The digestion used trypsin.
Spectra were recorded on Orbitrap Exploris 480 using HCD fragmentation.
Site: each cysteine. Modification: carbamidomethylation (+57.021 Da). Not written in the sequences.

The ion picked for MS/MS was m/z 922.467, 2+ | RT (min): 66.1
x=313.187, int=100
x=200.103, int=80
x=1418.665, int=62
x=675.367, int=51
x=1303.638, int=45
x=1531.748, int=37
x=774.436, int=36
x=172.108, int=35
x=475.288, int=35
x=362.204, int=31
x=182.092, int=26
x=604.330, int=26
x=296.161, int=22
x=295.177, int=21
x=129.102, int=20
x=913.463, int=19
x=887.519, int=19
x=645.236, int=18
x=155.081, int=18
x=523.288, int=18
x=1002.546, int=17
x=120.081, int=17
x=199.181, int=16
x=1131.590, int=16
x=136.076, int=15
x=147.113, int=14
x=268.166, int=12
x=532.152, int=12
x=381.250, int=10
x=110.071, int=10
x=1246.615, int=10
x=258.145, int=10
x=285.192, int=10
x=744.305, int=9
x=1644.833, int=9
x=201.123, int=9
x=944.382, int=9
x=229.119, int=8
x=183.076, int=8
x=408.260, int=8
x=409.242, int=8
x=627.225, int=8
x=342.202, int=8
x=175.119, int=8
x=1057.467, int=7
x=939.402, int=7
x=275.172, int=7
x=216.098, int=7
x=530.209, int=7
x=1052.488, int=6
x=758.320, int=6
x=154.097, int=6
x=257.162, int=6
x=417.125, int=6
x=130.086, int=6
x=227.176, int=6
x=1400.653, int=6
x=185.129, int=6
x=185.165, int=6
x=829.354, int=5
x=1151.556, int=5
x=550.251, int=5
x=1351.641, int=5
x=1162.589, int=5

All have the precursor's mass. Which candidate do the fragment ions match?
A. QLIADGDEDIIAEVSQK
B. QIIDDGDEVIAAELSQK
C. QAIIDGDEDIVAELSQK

QAIIDGDEDIVAELSQK, labeled C.

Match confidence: almost certain
Peak annotations:
y1 +K 147.113
y2 +Q 275.172
y3 +S 362.204
y4 +L 475.288
y5 +E 604.330
y6 +A 675.367
y7 +V 774.436
y8 +I 887.519
y9 +D 1002.546
y10 +E 1131.590
y11 +D 1246.615
y12 +G 1303.638
y13 +D 1418.665
y14 +I 1531.748
y15 +I 1644.833
b2 +QA 200.103
b3 +I 313.187
y1-H2O 129.102
y1-NH3 130.086
y2-H2O 257.162
y2-NH3 258.145
y13-H2O 1400.653
b2-H2O 182.092
b2-NH3 183.076
b3-H2O 295.177
b3-NH3 296.161
b4-H2O 408.260
b4-NH3 409.242
b5-H2O 523.288
b9-H2O 939.402
b10-H2O 1052.488
b11-H2O 1151.556
b13-H2O 1351.641
a2 172.108
a3 285.192
p-H2O++ 913.463
int. AI 185.129
int. II-CO 199.181
int. LS 201.123
int. SQ 216.098
int. II 227.176
int. ID 229.119
int. IID 342.202
int. DGDE 417.125